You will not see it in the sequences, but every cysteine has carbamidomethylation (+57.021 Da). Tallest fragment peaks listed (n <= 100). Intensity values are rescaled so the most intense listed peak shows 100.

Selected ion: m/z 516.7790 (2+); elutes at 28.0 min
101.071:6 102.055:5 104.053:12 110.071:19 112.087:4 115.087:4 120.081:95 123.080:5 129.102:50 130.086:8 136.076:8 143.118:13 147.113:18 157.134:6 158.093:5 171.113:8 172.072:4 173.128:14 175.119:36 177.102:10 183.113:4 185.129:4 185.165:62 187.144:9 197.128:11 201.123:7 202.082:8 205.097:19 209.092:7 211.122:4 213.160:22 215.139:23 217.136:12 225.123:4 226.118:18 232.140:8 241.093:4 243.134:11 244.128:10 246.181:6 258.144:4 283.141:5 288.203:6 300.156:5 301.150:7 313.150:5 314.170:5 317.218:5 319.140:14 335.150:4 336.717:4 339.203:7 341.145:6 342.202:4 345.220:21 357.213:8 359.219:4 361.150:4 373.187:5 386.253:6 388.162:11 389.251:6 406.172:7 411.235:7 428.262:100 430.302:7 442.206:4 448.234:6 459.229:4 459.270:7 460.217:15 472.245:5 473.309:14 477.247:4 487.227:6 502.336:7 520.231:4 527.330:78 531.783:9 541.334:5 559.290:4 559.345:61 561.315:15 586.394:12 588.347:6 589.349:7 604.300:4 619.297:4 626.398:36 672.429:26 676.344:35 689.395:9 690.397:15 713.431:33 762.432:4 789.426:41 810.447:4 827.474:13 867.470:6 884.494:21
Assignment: DKLDLICR (90%)
PTMs: only the fixed ones
Elemental formula: C43H77N13O14S
Monoisotopic mass: 1031.5434 Da
Error: +0.1 ppm
Residues whose order the peaks leave open: none
Fragment matches: 112.087 is immonium R-NH3; 158.093 is y1-NH3+; 175.119 is y1+; 226.118 is b2-H2O+; 244.128 is b2+; 335.150 is y2+; 339.203 is b3-H2O+; 357.213 is b3+; 448.234 is y3+; 459.270 is y7++; 472.245 is b4+; 561.315 is y4+; 676.344 is y5+; 789.426 is y6+

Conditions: The protease here was trypsin. Fragmentation: HCD; instrument: Orbitrap Exploris 480.